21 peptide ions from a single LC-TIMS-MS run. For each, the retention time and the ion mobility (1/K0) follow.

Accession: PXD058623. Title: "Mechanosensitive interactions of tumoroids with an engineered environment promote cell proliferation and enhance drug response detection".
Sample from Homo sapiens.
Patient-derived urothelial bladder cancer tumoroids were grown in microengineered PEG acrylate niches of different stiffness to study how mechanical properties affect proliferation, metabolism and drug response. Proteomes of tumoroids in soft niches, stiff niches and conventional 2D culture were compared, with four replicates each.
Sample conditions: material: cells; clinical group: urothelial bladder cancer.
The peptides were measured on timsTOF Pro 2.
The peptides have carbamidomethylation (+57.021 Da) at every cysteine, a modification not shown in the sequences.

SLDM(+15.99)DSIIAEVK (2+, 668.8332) RT 29.0 min; 1/K0 = 0.927
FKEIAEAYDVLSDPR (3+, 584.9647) RT 30.8 min; 1/K0 = 0.824
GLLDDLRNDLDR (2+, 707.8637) RT 36.7 min; 1/K0 = 0.998
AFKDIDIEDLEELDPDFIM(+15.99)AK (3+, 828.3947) RT 40.9 min; 1/K0 = 0.930
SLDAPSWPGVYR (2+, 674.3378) RT 31.3 min; 1/K0 = 0.940
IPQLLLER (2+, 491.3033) RT 31.1 min; 1/K0 = 0.816
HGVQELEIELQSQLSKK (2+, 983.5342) RT 31.7 min; 1/K0 = 1.214
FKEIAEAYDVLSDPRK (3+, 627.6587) RT 28.1 min; 1/K0 = 0.911
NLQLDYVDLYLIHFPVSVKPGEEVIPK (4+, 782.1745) RT 42.1 min; 1/K0 = 0.997
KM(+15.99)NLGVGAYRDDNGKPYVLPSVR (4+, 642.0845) RT 21.9 min; 1/K0 = 0.896
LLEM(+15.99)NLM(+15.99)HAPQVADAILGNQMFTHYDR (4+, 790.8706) RT 36.6 min; 1/K0 = 1.007
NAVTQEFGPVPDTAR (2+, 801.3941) RT 24.7 min; 1/K0 = 0.996
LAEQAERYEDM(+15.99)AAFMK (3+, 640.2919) RT 22.6 min; 1/K0 = 0.869
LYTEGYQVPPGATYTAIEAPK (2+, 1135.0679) RT 31.0 min; 1/K0 = 1.237
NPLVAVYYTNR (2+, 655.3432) RT 27.7 min; 1/K0 = 0.927
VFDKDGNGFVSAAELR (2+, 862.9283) RT 26.4 min; 1/K0 = 1.066
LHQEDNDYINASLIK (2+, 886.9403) RT 24.5 min; 1/K0 = 1.080
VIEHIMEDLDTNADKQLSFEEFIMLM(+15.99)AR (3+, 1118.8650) RT 41.7 min; 1/K0 = 1.110
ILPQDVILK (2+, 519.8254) RT 30.4 min; 1/K0 = 0.850
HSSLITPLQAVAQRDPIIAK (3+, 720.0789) RT 32.2 min; 1/K0 = 0.959
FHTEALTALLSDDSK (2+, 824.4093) RT 32.9 min; 1/K0 = 1.053